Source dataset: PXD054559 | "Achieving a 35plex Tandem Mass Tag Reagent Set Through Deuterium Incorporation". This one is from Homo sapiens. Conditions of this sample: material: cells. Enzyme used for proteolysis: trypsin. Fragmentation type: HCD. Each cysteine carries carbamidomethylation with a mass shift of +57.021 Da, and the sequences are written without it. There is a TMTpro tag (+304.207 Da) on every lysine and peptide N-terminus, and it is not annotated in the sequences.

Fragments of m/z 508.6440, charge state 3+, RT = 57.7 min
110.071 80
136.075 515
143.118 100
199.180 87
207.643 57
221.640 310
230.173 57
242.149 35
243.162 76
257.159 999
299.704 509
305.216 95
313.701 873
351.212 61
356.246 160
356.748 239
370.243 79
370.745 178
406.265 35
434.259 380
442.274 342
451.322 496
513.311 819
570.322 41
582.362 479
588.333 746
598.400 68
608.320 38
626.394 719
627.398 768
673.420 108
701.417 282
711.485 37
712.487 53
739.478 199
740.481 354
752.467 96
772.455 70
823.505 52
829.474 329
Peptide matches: {"EPGIAGLMK": "99%"}
Mods: only the fixed ones
Calculated monoisotopic mass: 1522.9038 Da
Mass error: +4.2 ppm
Share of listed intensity explained: 29%
Bond coverage: 7 of 8
Protein match: Thymocyte nuclear protein 1 (THYN1, Q9P016)
Residues: 120-128
Organism: Homo sapiens
Observed mass: 1522.910 Da
Order not fixed by the main ion series: P2-G3
Peak annotations: y1 451.322, y2 582.362, y4 752.467, y5 823.505, b1 434.259, b3 588.333, b4 701.417, b5 772.455, b6 829.474, b3-H2O 570.322, a1 406.265, a4 673.420, int(GIA) 242.149, tag ion 305.216